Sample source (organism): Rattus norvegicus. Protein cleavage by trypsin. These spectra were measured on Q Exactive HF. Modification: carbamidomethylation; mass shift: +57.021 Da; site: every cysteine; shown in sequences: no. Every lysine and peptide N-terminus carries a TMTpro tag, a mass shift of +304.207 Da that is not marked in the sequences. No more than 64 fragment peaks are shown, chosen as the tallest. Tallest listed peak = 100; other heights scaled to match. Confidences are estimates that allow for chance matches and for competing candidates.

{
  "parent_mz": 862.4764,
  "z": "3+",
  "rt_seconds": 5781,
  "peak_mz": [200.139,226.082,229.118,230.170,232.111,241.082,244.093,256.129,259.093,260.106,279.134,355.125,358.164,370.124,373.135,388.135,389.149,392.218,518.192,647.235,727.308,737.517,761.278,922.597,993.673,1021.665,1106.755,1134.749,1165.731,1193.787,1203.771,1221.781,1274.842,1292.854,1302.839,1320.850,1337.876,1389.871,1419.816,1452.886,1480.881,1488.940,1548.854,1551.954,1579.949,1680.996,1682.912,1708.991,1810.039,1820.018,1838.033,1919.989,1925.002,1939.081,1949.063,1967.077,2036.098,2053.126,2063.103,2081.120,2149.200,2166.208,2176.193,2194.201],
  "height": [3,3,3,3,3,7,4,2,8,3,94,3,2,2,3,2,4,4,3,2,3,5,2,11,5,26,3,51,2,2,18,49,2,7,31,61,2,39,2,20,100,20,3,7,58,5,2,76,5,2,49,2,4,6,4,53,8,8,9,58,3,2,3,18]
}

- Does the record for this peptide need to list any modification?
  Modifications to report: none.

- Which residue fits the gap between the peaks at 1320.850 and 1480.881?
  The spacing comes out at 160.031. That corresponds to cysteine (C) with carbamidomethylation, residue mass 160.031.

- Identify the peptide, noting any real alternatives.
  KGQVLSVCVEEENIIPY
Probability correct: 0.99
Alternatives: nothing close

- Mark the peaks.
  - b8, 1480.88
- y2, 279.13
- b10, 1708.99
- b7, 1320.85
- b13, 2081.12
- b9, 1579.95
- b12, 1967.08
- b5, 1134.75
- b11, 1838.03
- b6, 1221.78
- b7-H2O, 1302.84
- b4, 1021.67
- a8, 1452.89
- b14, 2194.20
- b6-H2O, 1203.77
- b3, 922.60
- b13-H2O, 2063.10
- a13, 2053.13
- internal-EE, 259.09
- a7, 1292.85
- internal-EE-H2O, 241.08
- a9, 1551.95
- a12, 1939.08
- a10, 1681.00
- b1, 737.52
- a11, 1810.04
- a4, 993.67
- internal-CVE, 389.15
- b12-H2O, 1949.06
- y3, 392.22
- internal-EN, 244.09
- internal-EN-H2O, 226.08
- internal-EEN-H2O, 355.13
- internal-VC, 260.11
- internal-VC-CO, 232.11
- internal-CVEE, 518.19
- internal-EEN, 373.14
- b14-H2O, 2176.19
- a5, 1106.76
- internal-VE, 229.12
- b11-H2O, 1820.02
- internal-EEE, 388.14
- a6, 1193.79
- a14, 2166.21
- internal-VEE, 358.16
- internal-EEE-H2O, 370.12

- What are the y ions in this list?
  y2 and y3.

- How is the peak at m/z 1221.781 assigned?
  The ion b6 accounts for m/z 1221.781: the first 6 residues (KGQVLS), charge 1+.

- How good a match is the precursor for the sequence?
  Computed m/z 862.4762, giving +0.2 ppm error.